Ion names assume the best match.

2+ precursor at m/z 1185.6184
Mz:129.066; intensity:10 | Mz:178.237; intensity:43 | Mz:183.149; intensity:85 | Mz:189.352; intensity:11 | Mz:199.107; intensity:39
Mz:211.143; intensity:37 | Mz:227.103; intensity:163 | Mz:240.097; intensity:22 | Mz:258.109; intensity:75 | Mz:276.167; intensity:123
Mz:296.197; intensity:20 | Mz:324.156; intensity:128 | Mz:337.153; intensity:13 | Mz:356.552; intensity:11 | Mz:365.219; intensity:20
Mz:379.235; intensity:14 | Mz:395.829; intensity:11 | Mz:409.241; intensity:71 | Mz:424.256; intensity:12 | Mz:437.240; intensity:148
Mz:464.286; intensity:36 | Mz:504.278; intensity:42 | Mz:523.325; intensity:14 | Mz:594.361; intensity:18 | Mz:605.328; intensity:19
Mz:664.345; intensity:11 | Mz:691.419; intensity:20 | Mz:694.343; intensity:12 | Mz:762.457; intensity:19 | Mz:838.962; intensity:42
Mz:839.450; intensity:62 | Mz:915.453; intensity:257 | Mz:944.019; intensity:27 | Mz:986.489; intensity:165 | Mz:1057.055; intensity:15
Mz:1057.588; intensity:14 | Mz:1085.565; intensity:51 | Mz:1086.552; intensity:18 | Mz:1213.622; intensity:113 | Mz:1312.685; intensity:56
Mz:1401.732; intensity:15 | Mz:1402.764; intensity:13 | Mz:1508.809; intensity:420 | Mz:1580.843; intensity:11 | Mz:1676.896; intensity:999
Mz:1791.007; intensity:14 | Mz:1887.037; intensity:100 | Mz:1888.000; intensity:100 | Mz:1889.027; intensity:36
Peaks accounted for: 276.167 is y2 | 504.278 is y4 | 915.453 is y8 | 986.489 is y9 | 1085.565 is y10 | 1213.622 is y11 | 1312.685 is y12 | 1508.809 is y14 | 1676.896 is y16 | 1887.037 is y18 | 944.019 is y18++ | 258.109 is b2 | 694.343 is b6 | 240.097 is b2-H2O | 337.153 is b3-H2O | 183.149 is PI-CO internal | 199.107 is PE-CO internal | 211.143 is PI internal | 227.103 is PE internal | 296.197 is PVV internal | 324.156 is PEP internal | 365.219 is PAPV internal | 379.235 is PIPA internal | 424.256 is PVVQ internal | 437.240 is PEPI internal | 464.286 is PAPVV internal | 523.325 is PVVQV internal | 594.361 is PVVQVA internal | 605.328 is PEPIPA internal
Possible identities:
1. EQPEPIPAPVVQVAPQADIDTR (0.99)
Modified residues: none; Precursor mass error: -0.2 ppm; Matched intensity: 85%; Backbone bonds with an ion: 11 of 21; From protein: RING-type E3 ubiquitin transferase (LOC113492038, A0A7E5VA05); Location: 298-319; Order not shown by the fragments: E1-Q2, P3-E4, P5-I6, P7-A8, P9-V10, P15-D18, I19-D20, T21-R22

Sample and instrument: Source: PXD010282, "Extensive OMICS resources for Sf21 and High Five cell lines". The study's record names Spodoptera frugiperda and Trichoplusia ni. Peptides were generated by digestion with trypsin. Where isotope peaks gave a fragment's charge, it was converted to its singly charged m/z.